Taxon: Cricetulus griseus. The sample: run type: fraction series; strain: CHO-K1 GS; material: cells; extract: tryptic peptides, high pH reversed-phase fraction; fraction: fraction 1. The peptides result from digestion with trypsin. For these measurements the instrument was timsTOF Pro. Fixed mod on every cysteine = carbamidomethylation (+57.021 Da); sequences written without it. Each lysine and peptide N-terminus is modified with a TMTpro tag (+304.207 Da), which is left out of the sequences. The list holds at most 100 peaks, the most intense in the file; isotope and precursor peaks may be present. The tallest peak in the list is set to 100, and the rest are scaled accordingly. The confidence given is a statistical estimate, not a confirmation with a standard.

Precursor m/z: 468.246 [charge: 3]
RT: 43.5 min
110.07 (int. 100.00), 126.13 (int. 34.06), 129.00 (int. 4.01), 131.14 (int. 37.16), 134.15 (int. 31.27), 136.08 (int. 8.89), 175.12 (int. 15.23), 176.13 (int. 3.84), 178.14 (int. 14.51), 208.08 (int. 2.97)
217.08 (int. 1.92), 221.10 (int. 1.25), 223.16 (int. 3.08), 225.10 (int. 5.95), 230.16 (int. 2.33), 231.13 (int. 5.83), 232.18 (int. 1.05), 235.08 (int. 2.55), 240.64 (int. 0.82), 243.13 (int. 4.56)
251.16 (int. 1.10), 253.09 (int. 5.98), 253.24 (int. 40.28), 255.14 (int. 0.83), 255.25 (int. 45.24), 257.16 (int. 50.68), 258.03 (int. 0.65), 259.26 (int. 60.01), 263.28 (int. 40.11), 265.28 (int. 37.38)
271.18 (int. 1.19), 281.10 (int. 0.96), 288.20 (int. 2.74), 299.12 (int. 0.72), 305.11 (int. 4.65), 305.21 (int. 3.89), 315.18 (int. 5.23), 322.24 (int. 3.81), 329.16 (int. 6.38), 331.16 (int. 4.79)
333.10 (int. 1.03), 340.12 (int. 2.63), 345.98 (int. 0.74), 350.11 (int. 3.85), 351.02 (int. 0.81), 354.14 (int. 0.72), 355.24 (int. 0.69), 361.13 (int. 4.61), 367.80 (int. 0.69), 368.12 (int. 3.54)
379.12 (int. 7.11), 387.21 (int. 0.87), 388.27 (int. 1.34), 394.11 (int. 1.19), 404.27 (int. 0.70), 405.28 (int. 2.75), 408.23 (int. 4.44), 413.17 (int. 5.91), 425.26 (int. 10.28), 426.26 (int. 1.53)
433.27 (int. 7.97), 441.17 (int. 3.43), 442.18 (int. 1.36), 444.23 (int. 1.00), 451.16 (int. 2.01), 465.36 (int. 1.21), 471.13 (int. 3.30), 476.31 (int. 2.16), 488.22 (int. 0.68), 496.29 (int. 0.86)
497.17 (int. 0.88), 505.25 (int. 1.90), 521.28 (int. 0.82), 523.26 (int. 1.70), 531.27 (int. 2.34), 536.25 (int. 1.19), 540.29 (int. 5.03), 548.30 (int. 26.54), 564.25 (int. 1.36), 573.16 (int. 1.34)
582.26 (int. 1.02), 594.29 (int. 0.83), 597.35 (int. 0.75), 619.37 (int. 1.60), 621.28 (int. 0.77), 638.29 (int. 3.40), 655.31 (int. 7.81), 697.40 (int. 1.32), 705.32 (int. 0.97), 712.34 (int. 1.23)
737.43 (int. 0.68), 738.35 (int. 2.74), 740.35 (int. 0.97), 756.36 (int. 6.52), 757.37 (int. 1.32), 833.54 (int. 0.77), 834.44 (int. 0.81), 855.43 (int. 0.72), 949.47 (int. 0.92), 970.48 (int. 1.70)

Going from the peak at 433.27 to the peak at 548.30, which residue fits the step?
Peak-to-peak difference 115.03; matches aspartate (D), residue mass 115.03.

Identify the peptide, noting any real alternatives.
1. QDVTDDHIR (99%)

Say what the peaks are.
110.07: immonium H
126.13: reporter
131.14: reporter
134.15: reporter
175.12: y1
271.18: y2-NH3
288.20: y2
305.21: tag ion
368.12: internal DDH
405.28: a1
408.23: y3-NH3
425.26: y3
433.27: b1
523.26: y4-NH3
531.27: b2-NH3
540.29: y4
548.30: b2
619.37: a3
638.29: y5-NH3
655.31: y5
738.35: y6-H2O
756.36: y6
757.37: y6 M+1
855.43: y7

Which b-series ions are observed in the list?
b1 and b2.

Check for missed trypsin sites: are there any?
There are none.

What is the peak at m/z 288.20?
The m/z 288.20 peak is y2, meaning the last 2 residues (IR), charge 1+.

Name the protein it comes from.
Flavin reductase (NADPH) (Blvrb, A0A9J7JXS9), residues 126 to 134 (other genes whose proteins hold it: 1).